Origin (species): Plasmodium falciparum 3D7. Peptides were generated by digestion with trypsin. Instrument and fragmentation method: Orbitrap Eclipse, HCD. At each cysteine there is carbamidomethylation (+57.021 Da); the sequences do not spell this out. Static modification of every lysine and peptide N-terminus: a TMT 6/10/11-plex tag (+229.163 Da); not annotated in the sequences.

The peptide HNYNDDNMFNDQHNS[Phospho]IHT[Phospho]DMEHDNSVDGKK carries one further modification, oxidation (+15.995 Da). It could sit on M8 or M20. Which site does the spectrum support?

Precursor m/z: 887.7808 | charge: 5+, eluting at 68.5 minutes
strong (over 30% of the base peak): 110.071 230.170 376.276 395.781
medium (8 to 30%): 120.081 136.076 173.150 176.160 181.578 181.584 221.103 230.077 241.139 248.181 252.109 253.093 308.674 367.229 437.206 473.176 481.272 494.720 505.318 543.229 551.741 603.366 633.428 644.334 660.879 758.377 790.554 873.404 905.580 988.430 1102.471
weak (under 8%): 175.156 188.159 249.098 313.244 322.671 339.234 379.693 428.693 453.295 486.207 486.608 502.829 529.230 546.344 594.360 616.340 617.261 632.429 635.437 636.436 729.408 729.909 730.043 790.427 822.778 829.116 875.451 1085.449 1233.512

Site = M20; peptide = HNYNDDNMFNDQHNS[Phospho]IHT[Phospho]DM[Oxidation]EHDNSVDGKK. What is seen for b8^2+ at 617.261 and b8 at 1233.512 fits M20 and does not fit M8.

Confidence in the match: very likely
Alternatives: HNYNDDNMFNDQHNS[Phospho]IHTDM[Oxidation]EHDNS[Phospho]VDGKK [long shot]; HNYNDDNMFNDQHNSIHT[Phospho]DM[Oxidation]EHDNS[Phospho]VDGKK [long shot]
Assigned peaks (best match): 110.071 imm H | 120.081 imm F | 136.076 imm Y | 230.077 internal ND | 230.170 whole tag | 241.139 b2^2+ | 252.109 internal HN | 253.093 internal HD | 322.671 b3^2+ | 339.234 a1 | 367.229 b1 | 376.276 y1 | 379.693 b4^2+ | 395.781 y3^2+ | 428.693 b5-NH3^2+ | 437.206 b5^2+ | 453.295 y4^2+ | 481.272 b2 | 486.207 b6-NH3^2+ | 486.608 y9^3+ | 494.720 b6^2+ | 502.829 y5^2+ | 543.229 b7-NH3^2+ | 546.344 y6^2+ | 551.741 b7^2+ | 594.360 y7-H2O^2+ | 603.366 y7^2+ | 616.340 a3 | 617.261 b8^2+ | 644.334 b3 | 660.879 y8^2+ | 729.408 y9^2+ | 729.909 y9^2+ isotope | 758.377 b4 | 790.554 y3 | 873.404 b5 | 905.580 y4 | 988.430 b6 | 1085.449 b7-NH3 | 1102.471 b7 | 1233.512 b8